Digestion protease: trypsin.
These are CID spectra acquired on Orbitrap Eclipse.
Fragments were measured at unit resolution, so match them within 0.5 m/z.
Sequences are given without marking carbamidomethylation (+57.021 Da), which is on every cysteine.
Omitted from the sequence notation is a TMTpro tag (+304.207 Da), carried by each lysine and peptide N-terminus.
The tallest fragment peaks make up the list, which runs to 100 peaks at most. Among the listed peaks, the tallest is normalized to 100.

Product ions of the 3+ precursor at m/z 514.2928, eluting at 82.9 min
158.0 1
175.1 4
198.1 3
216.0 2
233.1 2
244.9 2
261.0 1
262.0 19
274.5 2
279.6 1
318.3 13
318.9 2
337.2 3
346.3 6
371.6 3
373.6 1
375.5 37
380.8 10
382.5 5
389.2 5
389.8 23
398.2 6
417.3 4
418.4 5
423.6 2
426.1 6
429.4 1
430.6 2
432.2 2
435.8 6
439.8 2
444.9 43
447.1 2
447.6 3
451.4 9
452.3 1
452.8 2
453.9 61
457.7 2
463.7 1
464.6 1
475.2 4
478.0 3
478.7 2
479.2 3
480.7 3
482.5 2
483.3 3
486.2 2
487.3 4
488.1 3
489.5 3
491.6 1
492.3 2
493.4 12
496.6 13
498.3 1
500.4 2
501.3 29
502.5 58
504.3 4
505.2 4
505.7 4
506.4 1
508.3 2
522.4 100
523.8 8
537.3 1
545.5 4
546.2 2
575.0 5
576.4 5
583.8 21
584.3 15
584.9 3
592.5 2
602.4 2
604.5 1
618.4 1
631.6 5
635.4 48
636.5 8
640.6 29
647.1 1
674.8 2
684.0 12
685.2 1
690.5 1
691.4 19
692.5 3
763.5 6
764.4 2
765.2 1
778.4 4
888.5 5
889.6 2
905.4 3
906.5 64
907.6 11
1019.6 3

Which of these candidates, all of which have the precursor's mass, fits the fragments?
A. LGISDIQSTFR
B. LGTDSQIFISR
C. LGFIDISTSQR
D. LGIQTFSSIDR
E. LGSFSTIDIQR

B (LGTDSQIFISR).

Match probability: 99%
Identified fragments: 175.1 (y1), 262.0 (y4 2+ or y2), 318.3 (y5 2+), 375.5 (y3), 380.8 (b5-H2O 2+), 389.8 (b5 2+), 418.4 (b1), 444.9 (b6-H2O 2+), 453.9 (b6 2+), 483.3 (y8 2+), 501.3 (b7-H2O 2+), 504.3 (y4-H2O), 522.4 (y4), 576.4 (b3), 583.8 (b8 2+), 635.4 (y5), 636.5 (y5 isotope), 640.6 (b9 2+), 684.0 (b10 2+), 691.4 (b4), 692.5 (b4 isotope), 763.5 (y6), 764.4 (y6 isotope), 778.4 (b5), 906.5 (b6), 907.6 (b6 isotope), 1019.6 (b7)